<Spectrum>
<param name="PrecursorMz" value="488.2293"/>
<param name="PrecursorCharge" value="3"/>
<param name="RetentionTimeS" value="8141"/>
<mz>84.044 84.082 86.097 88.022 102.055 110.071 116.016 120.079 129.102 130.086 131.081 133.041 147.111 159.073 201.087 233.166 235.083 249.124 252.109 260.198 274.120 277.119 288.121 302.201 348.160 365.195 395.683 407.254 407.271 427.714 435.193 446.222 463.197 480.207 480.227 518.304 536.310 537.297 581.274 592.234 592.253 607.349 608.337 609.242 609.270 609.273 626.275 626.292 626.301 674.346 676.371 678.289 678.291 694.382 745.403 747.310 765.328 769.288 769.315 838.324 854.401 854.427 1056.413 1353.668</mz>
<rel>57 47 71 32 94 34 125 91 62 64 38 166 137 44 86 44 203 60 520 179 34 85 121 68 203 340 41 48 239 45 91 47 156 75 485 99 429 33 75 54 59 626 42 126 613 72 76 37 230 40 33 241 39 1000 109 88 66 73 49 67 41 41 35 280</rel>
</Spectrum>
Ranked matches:
1. NHIDEC(cam)SAEFLK, 0.50
2. NHIDEC(cam)SAEFIK, 0.50
I/L variants: identical fragment masses.
Measured neutral mass: 1461.666 Da
Explained peaks (best match): 84.044 is imm E-H2O, 84.082 is imm K-NH3, 86.097 is imm L/I, 102.055 is imm E, 110.071 is imm H, 120.079 is imm F, 129.102 is y1-H2O+, 130.086 is y1-NH3+, 133.041 is imm C(cam), 147.111 is y1+, 201.087 is int. AE, 235.083 is b2-NH3+, 249.124 is int. EF-CO, 252.109 is b2+, 260.198 is y2+, 277.119 is int. EF, 288.121 is int. SAE, 348.160 is b3-NH3+, 365.195 is b3+, 407.271 is y3+, 427.714 is y7++, 435.193 is int. SAEF, 463.197 is b4-NH3+, 480.227 is b4+, 518.304 is y4-H2O+, 536.310 is y4+, 581.274 is a5+, 592.234 is b5-NH3+, 607.349 is y5+, 609.270 is b5+, 676.371 is y6-H2O+, 694.382 is y6+, 769.288 is b6+, 838.324 is b7-H2O+, 854.401 is y7+, 1056.413 is b9+

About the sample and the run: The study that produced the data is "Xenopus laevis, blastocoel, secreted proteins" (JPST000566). Biological source: Xenopus laevis. Proteolysis was carried out with trypsin.